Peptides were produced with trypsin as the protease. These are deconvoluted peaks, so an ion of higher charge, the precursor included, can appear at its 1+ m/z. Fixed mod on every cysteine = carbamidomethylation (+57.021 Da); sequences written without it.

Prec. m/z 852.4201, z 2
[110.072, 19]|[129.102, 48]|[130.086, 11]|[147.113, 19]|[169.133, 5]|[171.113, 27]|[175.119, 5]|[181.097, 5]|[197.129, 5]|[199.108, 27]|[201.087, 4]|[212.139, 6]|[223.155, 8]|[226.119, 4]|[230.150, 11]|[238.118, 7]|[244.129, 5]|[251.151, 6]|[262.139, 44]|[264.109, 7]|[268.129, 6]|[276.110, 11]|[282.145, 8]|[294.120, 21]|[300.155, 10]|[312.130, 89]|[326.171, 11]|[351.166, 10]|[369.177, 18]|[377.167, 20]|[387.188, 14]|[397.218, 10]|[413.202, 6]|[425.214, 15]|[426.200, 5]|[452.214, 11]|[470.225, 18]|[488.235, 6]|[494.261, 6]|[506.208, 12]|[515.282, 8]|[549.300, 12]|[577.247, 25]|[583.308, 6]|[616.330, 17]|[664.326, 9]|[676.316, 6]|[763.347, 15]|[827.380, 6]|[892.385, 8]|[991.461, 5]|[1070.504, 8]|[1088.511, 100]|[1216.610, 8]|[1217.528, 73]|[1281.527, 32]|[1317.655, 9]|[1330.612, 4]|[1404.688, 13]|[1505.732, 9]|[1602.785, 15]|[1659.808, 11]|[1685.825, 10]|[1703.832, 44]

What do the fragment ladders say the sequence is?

Since the precursor at m/z 852.4201 has charge 2+, its neutral mass is 1702.826 Da.

y series, reading in from the C-terminus, initial value water plus a proton (19.018):
y1 147.113: +128.095 = K
y2 262.139: +115.026 = D
y3 377.167: +115.028 = D
y4 506.208: +129.041 = E
y5 577.247: +71.039 = A
y6 676.316: +99.069 = V
y7 763.347: +87.031 = S
y8 892.385: +129.038 = E
y9 991.461: +99.076 = V
y10 1088.511: +97.050 = P
y11 1216.610: +128.099 = K
y12 1317.655: +101.045 = T
y13 1404.688: +87.033 = S
y14 1505.732: +101.044 = T
y15 1602.785: +97.053 = P
MH+ minus the last y ion: 101.05 = T

b ladder from the N-terminus, baseline proton = 1.007:
b2 199.108: +198.101 = a gap that may be P + T (this step gives no order)
b3 300.155: +101.047 = T
b4 387.188: +87.033 = S
b5 488.235: +101.047 = T
b6 616.330: +128.095 = K

Sequence matched: TPTSTKPVESVAEDDK (theoretical mass 1702.826 Da).

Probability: 99%
Ion assignments: y10 1088.511, y1-H2O 129.102, y2 262.139, precursor 1703.832, b2 199.108, a2 171.113, y5 577.247, y3 377.167, y1 147.113, b5-H2O 470.225, b4-H2O 369.177, b6 616.330, y7 763.347, y15 1602.785, b4 387.188, y13 1404.688, y4 506.208, int. TK 230.150, y1-NH3 130.086, int. PVE 326.171, b3 300.155, y14 1505.732, y12 1317.655, int. PTSTK 515.282, b3-H2O 282.145, y8 892.385, y11 1216.610, y10-H2O 1070.504, int. PVES 413.202, b5 488.235, y6 676.316, int. TK-H2O 212.139, int. PVESVA 583.308, y2-H2O 244.129, b2-H2O 181.097, y9 991.461, int. PV-CO 169.133, int. PV 197.129, int. AE 201.087